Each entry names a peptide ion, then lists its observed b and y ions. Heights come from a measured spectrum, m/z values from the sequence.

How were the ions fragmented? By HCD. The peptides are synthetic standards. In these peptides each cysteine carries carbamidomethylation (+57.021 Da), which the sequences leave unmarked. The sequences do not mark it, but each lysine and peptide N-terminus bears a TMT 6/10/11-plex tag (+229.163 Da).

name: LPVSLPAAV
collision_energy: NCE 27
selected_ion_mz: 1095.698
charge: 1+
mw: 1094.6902
peaks:
- {MZ: 343.254, abundance: 23, annotation: "b1+"}
- {MZ: 357.213, abundance: 15, annotation: "y4+"}
- {MZ: 440.307, abundance: 2, annotation: "b2+"}
- {MZ: 470.297, abundance: 2, annotation: "y5+"}
- {MZ: 539.375, abundance: 14, annotation: "b3+"}
- {MZ: 626.407, abundance: 27, annotation: "b4+"}
- {MZ: 739.492, abundance: 100, annotation: "b5+"}
- {MZ: 753.451, abundance: 25, annotation: "y8+"}
- {MZ: 836.544, abundance: 2, annotation: "b6+"}
- {MZ: 907.581, abundance: 11, annotation: "b7+"}
- {MZ: 978.619, abundance: 16, annotation: "b8+"}

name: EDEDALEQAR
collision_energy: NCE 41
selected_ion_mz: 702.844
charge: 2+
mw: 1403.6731
peaks:
- {MZ: 175.119, abundance: 65, annotation: "y1+"}
- {MZ: 246.156, abundance: 14, annotation: "y2+"}
- {MZ: 359.213, abundance: 21, annotation: "b1+"}
- {MZ: 374.215, abundance: 35, annotation: "y3+"}
- {MZ: 474.240, abundance: 39, annotation: "b2+"}
- {MZ: 503.257, abundance: 8, annotation: "y4+"}
- {MZ: 603.282, abundance: 15, annotation: "b3+"}
- {MZ: 616.341, abundance: 6, annotation: "y5+"}
- {MZ: 687.378, abundance: 91, annotation: "y6+"}
- {MZ: 718.309, abundance: 100, annotation: "b4+"}
- {MZ: 789.346, abundance: 83, annotation: "b5+"}
- {MZ: 802.405, abundance: 13, annotation: "y7+"}
- {MZ: 902.430, abundance: 36, annotation: "b6+"}
- {MZ: 931.448, abundance: 32, annotation: "y8+"}
- {MZ: 1031.473, abundance: 23, annotation: "b7+"}
- {MZ: 1046.475, abundance: 10, annotation: "y9+"}
- {MZ: 1159.532, abundance: 6, annotation: "b8+"}

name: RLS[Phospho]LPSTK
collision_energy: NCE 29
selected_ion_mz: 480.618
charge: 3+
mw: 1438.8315
peaks:
- {MZ: 193.639, abundance: 8, annotation: "b1++"}
- {MZ: 250.181, abundance: 8, annotation: "b2++"}
- {MZ: 331.208, abundance: 45, annotation: "y4++"}
- {MZ: 333.681, abundance: 58, annotation: "b3++"}
- {MZ: 376.276, abundance: 17, annotation: "y1+"}
- {MZ: 387.750, abundance: 5, annotation: "y5++"}
- {MZ: 390.223, abundance: 6, annotation: "b4++"}
- {MZ: 438.749, abundance: 2, annotation: "b5++"}
- {MZ: 477.323, abundance: 21, annotation: "y2+"}
- {MZ: 482.265, abundance: 5, annotation: "b6++"}
- {MZ: 499.355, abundance: 2, annotation: "b2+"}
- {MZ: 564.355, abundance: 20, annotation: "y3+"}
- {MZ: 661.408, abundance: 100, annotation: "y4+"}
- {MZ: 774.492, abundance: 12, annotation: "y5+"}

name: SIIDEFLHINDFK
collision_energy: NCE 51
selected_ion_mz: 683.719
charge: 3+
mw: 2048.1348
peaks:
- {MZ: 317.202, abundance: 43, annotation: "b1+"}
- {MZ: 376.276, abundance: 14, annotation: "y1+"}
- {MZ: 430.286, abundance: 44, annotation: "b2+"}
- {MZ: 523.344, abundance: 21, annotation: "y2+"}
- {MZ: 543.370, abundance: 20, annotation: "b3+"}
- {MZ: 638.371, abundance: 4, annotation: "y3+"}
- {MZ: 658.397, abundance: 100, annotation: "b4+"}
- {MZ: 752.414, abundance: 7, annotation: "y4+"}
- {MZ: 787.440, abundance: 56, annotation: "b5+"}
- {MZ: 865.498, abundance: 2, annotation: "y5+"}
- {MZ: 934.508, abundance: 11, annotation: "b6+"}
- {MZ: 1047.592, abundance: 1, annotation: "b7+"}

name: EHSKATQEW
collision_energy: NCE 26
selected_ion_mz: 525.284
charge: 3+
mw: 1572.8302
peaks:
- {MZ: 205.097, abundance: 20, annotation: "y1+"}
- {MZ: 248.639, abundance: 1, annotation: "b2++"}
- {MZ: 334.140, abundance: 4, annotation: "y2+"}
- {MZ: 359.213, abundance: 1, annotation: "b1+"}
- {MZ: 462.198, abundance: 2, annotation: "y3+"}
- {MZ: 470.784, abundance: 13, annotation: "b4++"}
- {MZ: 496.272, abundance: 5, annotation: "b2+"}
- {MZ: 506.303, abundance: 22, annotation: "b5++"}
- {MZ: 556.827, abundance: 33, annotation: "b6++"}
- {MZ: 620.856, abundance: 58, annotation: "b7++"}
- {MZ: 685.377, abundance: 100, annotation: "b8++"}

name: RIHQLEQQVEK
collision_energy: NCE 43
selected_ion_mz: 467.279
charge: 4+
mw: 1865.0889
peaks:
- {MZ: 255.496, abundance: 5, annotation: "b4+++"}
- {MZ: 318.711, abundance: 34, annotation: "b3++"}
- {MZ: 336.205, abundance: 3, annotation: "b6+++"}
- {MZ: 376.276, abundance: 61, annotation: "y1+"}
- {MZ: 382.740, abundance: 93, annotation: "b4++"}
- {MZ: 386.271, abundance: 7, annotation: "b1+"}
- {MZ: 439.282, abundance: 45, annotation: "b5++"}
- {MZ: 499.355, abundance: 3, annotation: "b2+"}
- {MZ: 503.803, abundance: 93, annotation: "b6++"}
- {MZ: 505.318, abundance: 100, annotation: "y2+"}
- {MZ: 567.833, abundance: 44, annotation: "b7++"}
- {MZ: 604.387, abundance: 18, annotation: "y3+"}
- {MZ: 631.862, abundance: 10, annotation: "b8++"}
- {MZ: 636.414, abundance: 8, annotation: "b3+"}
- {MZ: 764.473, abundance: 5, annotation: "b4+"}
- {MZ: 877.557, abundance: 1, annotation: "b5+"}
- {MZ: 1006.600, abundance: 4, annotation: "b6+"}
- {MZ: 1134.658, abundance: 1, annotation: "b7+"}

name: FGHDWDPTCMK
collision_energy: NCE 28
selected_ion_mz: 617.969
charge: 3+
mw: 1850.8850
peaks:
- {MZ: 286.163, abundance: 4, annotation: "b3++"}
- {MZ: 334.177, abundance: 4, annotation: "y3++"}
- {MZ: 343.677, abundance: 18, annotation: "b4++"}
- {MZ: 376.276, abundance: 16, annotation: "y1+"}
- {MZ: 377.239, abundance: 1, annotation: "b1+"}
- {MZ: 384.701, abundance: 2, annotation: "y4++"}
- {MZ: 433.227, abundance: 50, annotation: "y5++"}
- {MZ: 436.716, abundance: 10, annotation: "b5++"}
- {MZ: 490.741, abundance: 5, annotation: "y6++"}
- {MZ: 494.230, abundance: 100, annotation: "b6++"}
- {MZ: 507.316, abundance: 16, annotation: "y2+"}
- {MZ: 542.756, abundance: 6, annotation: "b7++"}
- {MZ: 571.319, abundance: 5, annotation: "b3+"}
- {MZ: 593.280, abundance: 5, annotation: "b8++"}
- {MZ: 667.347, abundance: 24, annotation: "y3+"}
- {MZ: 673.295, abundance: 2, annotation: "b9++"}
- {MZ: 686.346, abundance: 16, annotation: "b4+"}
- {MZ: 768.395, abundance: 13, annotation: "y4+"}
- {MZ: 865.447, abundance: 42, annotation: "y5+"}
- {MZ: 872.425, abundance: 6, annotation: "b5+"}
- {MZ: 980.474, abundance: 7, annotation: "y6+"}
- {MZ: 987.452, abundance: 33, annotation: "b6+"}

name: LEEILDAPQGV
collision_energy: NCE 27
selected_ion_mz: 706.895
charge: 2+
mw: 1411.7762
peaks:
- {MZ: 175.108, abundance: 2, annotation: "y2+"}
- {MZ: 303.166, abundance: 3, annotation: "y3+"}
- {MZ: 400.219, abundance: 69, annotation: "y4+"}
- {MZ: 471.256, abundance: 8, annotation: "y5+"}
- {MZ: 601.339, abundance: 5, annotation: "b3+"}
- {MZ: 714.424, abundance: 15, annotation: "b4+"}
- {MZ: 827.508, abundance: 12, annotation: "b5+"}
- {MZ: 942.535, abundance: 31, annotation: "b6+"}
- {MZ: 1013.572, abundance: 100, annotation: "b7+"}
- {MZ: 1238.683, abundance: 2, annotation: "b9+"}

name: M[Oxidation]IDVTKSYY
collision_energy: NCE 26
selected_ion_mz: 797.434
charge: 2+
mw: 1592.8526
peaks:
- {MZ: 377.206, abundance: 27, annotation: "b1+"}
- {MZ: 490.290, abundance: 13, annotation: "b2+"}
- {MZ: 581.849, abundance: 32, annotation: "b6++"}
- {MZ: 605.317, abundance: 51, annotation: "b3+"}
- {MZ: 625.365, abundance: 38, annotation: "b7++"}
- {MZ: 704.385, abundance: 14, annotation: "b4+"}
- {MZ: 706.897, abundance: 75, annotation: "b8++"}
- {MZ: 789.434, abundance: 32, annotation: "y4+"}
- {MZ: 805.433, abundance: 9, annotation: "b5+"}
- {MZ: 890.482, abundance: 30, annotation: "y5+"}
- {MZ: 989.551, abundance: 100, annotation: "y6+"}
- {MZ: 1104.578, abundance: 35, annotation: "y7+"}
- {MZ: 1217.661, abundance: 48, annotation: "y8+"}

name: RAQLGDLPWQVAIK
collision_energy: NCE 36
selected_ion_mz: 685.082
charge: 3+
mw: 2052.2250
peaks:
- {MZ: 376.276, abundance: 44, annotation: "y1+"}
- {MZ: 378.240, abundance: 1, annotation: "b5++"}
- {MZ: 386.271, abundance: 2, annotation: "b1+"}
- {MZ: 435.753, abundance: 100, annotation: "b6++"}
- {MZ: 489.360, abundance: 37, annotation: "y2+"}
- {MZ: 492.295, abundance: 28, annotation: "b7++"}
- {MZ: 535.832, abundance: 2, annotation: "y7++"}
- {MZ: 540.822, abundance: 48, annotation: "b8++"}
- {MZ: 560.397, abundance: 69, annotation: "y3+"}
- {MZ: 585.367, abundance: 1, annotation: "b3+"}
- {MZ: 633.861, abundance: 21, annotation: "b9++"}
- {MZ: 659.465, abundance: 48, annotation: "y4+"}
- {MZ: 697.891, abundance: 57, annotation: "b10++"}
- {MZ: 747.425, abundance: 10, annotation: "b11++"}
- {MZ: 755.473, abundance: 2, annotation: "b5+"}
- {MZ: 782.943, abundance: 6, annotation: "b12++"}
- {MZ: 787.524, abundance: 20, annotation: "y5+"}
- {MZ: 839.486, abundance: 2, annotation: "b13++"}
- {MZ: 870.500, abundance: 53, annotation: "b6+"}
- {MZ: 973.603, abundance: 8, annotation: "y6+"}
- {MZ: 983.584, abundance: 23, annotation: "b7+"}
- {MZ: 1070.656, abundance: 5, annotation: "y7+"}
- {MZ: 1183.740, abundance: 3, annotation: "y8+"}
- {MZ: 1266.716, abundance: 7, annotation: "b9+"}
- {MZ: 1394.774, abundance: 3, annotation: "b10+"}

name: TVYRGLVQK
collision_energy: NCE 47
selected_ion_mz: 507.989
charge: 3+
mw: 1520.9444
peaks:
- {MZ: 331.218, abundance: 72, annotation: "b1+"}
- {MZ: 375.229, abundance: 13, annotation: "b4++"}
- {MZ: 376.276, abundance: 100, annotation: "y1+"}
- {MZ: 403.740, abundance: 9, annotation: "b5++"}
- {MZ: 430.286, abundance: 88, annotation: "b2+"}
- {MZ: 460.282, abundance: 8, annotation: "b6++"}
- {MZ: 504.334, abundance: 77, annotation: "y2+"}
- {MZ: 509.816, abundance: 6, annotation: "b7++"}
- {MZ: 546.840, abundance: 4, annotation: "y7++"}
- {MZ: 573.845, abundance: 4, annotation: "b8++"}
- {MZ: 593.350, abundance: 32, annotation: "b3+"}
- {MZ: 596.374, abundance: 4, annotation: "y8++"}
- {MZ: 603.403, abundance: 33, annotation: "y3+"}
- {MZ: 716.487, abundance: 4, annotation: "y4+"}
- {MZ: 749.451, abundance: 2, annotation: "b4+"}
- {MZ: 773.508, abundance: 20, annotation: "y5+"}
- {MZ: 1018.625, abundance: 2, annotation: "b7+"}
- {MZ: 1146.683, abundance: 3, annotation: "b8+"}

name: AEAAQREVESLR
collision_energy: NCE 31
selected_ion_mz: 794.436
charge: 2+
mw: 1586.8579
peaks:
- {MZ: 175.119, abundance: 100, annotation: "y1+"}
- {MZ: 288.203, abundance: 10, annotation: "y2+"}
- {MZ: 301.207, abundance: 10, annotation: "b1+"}
- {MZ: 375.235, abundance: 90, annotation: "y3+"}
- {MZ: 430.250, abundance: 29, annotation: "b2+"}
- {MZ: 501.287, abundance: 5, annotation: "b3+"}
- {MZ: 504.278, abundance: 5, annotation: "y4+"}
- {MZ: 572.324, abundance: 10, annotation: "b4+"}
- {MZ: 579.815, abundance: 95, annotation: "y10++"}
- {MZ: 603.346, abundance: 38, annotation: "y5+"}
- {MZ: 607.322, abundance: 10, annotation: "b9++"}
- {MZ: 644.336, abundance: 5, annotation: "y11++"}
- {MZ: 650.838, abundance: 10, annotation: "b10++"}
- {MZ: 700.383, abundance: 10, annotation: "b5+"}
- {MZ: 707.380, abundance: 24, annotation: "b11++"}
- {MZ: 732.389, abundance: 19, annotation: "y6+"}
- {MZ: 856.484, abundance: 10, annotation: "b6+"}
- {MZ: 985.526, abundance: 29, annotation: "b7+"}
- {MZ: 1084.595, abundance: 5, annotation: "b8+"}
- {MZ: 1158.623, abundance: 19, annotation: "y10+"}
- {MZ: 1213.637, abundance: 76, annotation: "b9+"}
- {MZ: 1300.669, abundance: 10, annotation: "b10+"}
- {MZ: 1413.754, abundance: 52, annotation: "b11+"}

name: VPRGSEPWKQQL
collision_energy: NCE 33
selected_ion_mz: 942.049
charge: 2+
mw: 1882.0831
peaks:
- {MZ: 329.239, abundance: 69, annotation: "b1+"}
- {MZ: 582.393, abundance: 15, annotation: "b3+"}
- {MZ: 726.446, abundance: 8, annotation: "b5+"}
- {MZ: 745.477, abundance: 17, annotation: "y4+"}
- {MZ: 748.443, abundance: 69, annotation: "b9++"}
- {MZ: 777.933, abundance: 65, annotation: "y11++"}
- {MZ: 812.472, abundance: 65, annotation: "b10++"}
- {MZ: 855.489, abundance: 84, annotation: "b6+"}
- {MZ: 876.501, abundance: 100, annotation: "b11++"}
- {MZ: 1028.609, abundance: 62, annotation: "y6+"}
- {MZ: 1138.621, abundance: 8, annotation: "b8+"}
- {MZ: 1301.705, abundance: 13, annotation: "y9+"}
- {MZ: 1554.859, abundance: 22, annotation: "y11+"}

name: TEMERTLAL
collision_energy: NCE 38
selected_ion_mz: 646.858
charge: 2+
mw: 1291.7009
peaks:
- {MZ: 132.102, abundance: 34, annotation: "y1+"}
- {MZ: 203.139, abundance: 60, annotation: "y2+"}
- {MZ: 287.190, abundance: 12, annotation: "y5++"}
- {MZ: 316.223, abundance: 3, annotation: "y3+"}
- {MZ: 331.218, abundance: 43, annotation: "b1+"}
- {MZ: 438.726, abundance: 100, annotation: "b5++"}
- {MZ: 460.260, abundance: 78, annotation: "b2+"}
- {MZ: 489.250, abundance: 40, annotation: "b6++"}
- {MZ: 545.792, abundance: 58, annotation: "b7++"}
- {MZ: 573.372, abundance: 62, annotation: "y5+"}
- {MZ: 581.310, abundance: 84, annotation: "b8++"}
- {MZ: 591.301, abundance: 83, annotation: "b3+"}
- {MZ: 702.414, abundance: 10, annotation: "y6+"}
- {MZ: 720.344, abundance: 74, annotation: "b4+"}
- {MZ: 833.455, abundance: 48, annotation: "y7+"}
- {MZ: 876.445, abundance: 3, annotation: "b5+"}
- {MZ: 962.498, abundance: 32, annotation: "y8+"}
- {MZ: 977.492, abundance: 4, annotation: "b6+"}
- {MZ: 1090.576, abundance: 6, annotation: "b7+"}
- {MZ: 1161.614, abundance: 3, annotation: "b8+"}